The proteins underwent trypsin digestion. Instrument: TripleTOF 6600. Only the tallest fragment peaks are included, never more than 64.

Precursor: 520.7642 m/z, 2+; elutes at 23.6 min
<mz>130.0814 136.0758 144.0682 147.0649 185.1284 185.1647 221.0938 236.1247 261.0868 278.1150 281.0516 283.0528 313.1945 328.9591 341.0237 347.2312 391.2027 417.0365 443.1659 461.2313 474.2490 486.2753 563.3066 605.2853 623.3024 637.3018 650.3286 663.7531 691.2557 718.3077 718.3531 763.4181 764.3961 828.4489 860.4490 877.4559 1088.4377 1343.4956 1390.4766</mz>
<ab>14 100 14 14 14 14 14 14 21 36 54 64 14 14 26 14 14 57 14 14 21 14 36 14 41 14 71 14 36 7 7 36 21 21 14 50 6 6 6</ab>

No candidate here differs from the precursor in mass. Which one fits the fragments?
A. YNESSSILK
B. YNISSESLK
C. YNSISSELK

YNISSESLK, choice B. Matched b and y ions per candidate: 3 for A, 7 for B and 4 for C.

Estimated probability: 98%
Peaks accounted for: 136.0758: immonium Y, 650.3286: y6, 877.4559: y8, 763.4181: y7, 278.1150: b2, 563.3066: y5, 261.0868: b2-NH3, 860.4490: y8-NH3, 347.2312: y3, 391.2027: b3